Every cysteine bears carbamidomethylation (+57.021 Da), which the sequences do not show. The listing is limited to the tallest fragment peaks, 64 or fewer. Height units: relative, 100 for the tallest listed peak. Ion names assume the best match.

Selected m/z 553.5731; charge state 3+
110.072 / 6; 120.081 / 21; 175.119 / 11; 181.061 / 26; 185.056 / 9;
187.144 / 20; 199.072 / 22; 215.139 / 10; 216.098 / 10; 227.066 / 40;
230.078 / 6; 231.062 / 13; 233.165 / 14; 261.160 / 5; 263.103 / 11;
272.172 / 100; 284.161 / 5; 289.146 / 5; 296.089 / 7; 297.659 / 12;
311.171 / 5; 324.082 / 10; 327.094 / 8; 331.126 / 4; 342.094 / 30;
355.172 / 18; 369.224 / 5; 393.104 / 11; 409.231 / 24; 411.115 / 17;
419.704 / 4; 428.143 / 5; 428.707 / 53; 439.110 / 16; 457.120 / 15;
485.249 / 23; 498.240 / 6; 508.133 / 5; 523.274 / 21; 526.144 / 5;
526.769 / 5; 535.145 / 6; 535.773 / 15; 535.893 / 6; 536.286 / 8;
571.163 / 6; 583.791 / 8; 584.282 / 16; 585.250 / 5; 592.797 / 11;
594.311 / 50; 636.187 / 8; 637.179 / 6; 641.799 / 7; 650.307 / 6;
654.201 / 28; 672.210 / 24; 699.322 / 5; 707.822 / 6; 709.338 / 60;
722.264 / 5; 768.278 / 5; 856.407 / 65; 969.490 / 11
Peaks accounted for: imm H at 110.072, imm F at 120.081, y1 at 175.119, int(TL-CO) at 187.144, int(TL) at 215.139, int(NT) at 216.098, b2-H2O at 227.066, int(DN) at 230.078, int(DD) at 231.062, int(LF-CO) at 233.165, int(LF) at 261.160, int(FD) at 263.103, y2 at 272.172, y5-NH3++ at 289.146, y5++ at 297.659, int(DNT) at 331.126, b3-H2O at 342.094, y6++ at 355.172, y3 at 409.231, y7-H2O++ at 419.704, y7++ at 428.707, b4-H2O at 457.120, y8++ at 485.249, y4 at 523.274, y9-H2O++ at 526.769, y9++ at 535.773, b5-H2O at 571.163, y10-H2O++ at 583.791, y10-NH3++ at 584.282, y10++ at 592.797, y5 at 594.311, y11-NH3++ at 641.799, y11++ at 650.307, b6-H2O at 672.210, y12++ at 707.822, y6 at 709.338, y7 at 856.407, y8 at 969.490
Candidates:
- EDDDNTLFDANHPR (confidence 0.99)
PTMs: none
Molecular formula: C68H99N21O28
Calculated mass: 1657.6968 Da
Share of listed intensity explained: 76%
Bonds covered: 12 of 13
From protein: Membrane protein FAM174A (FAM174A, Q8TBP5)
Residues: 176-189
Protein's organism: Homo sapiens
Residues whose order the peaks leave open: E1-D2

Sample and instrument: This one is from Homo sapiens. Fragmentation by HCD.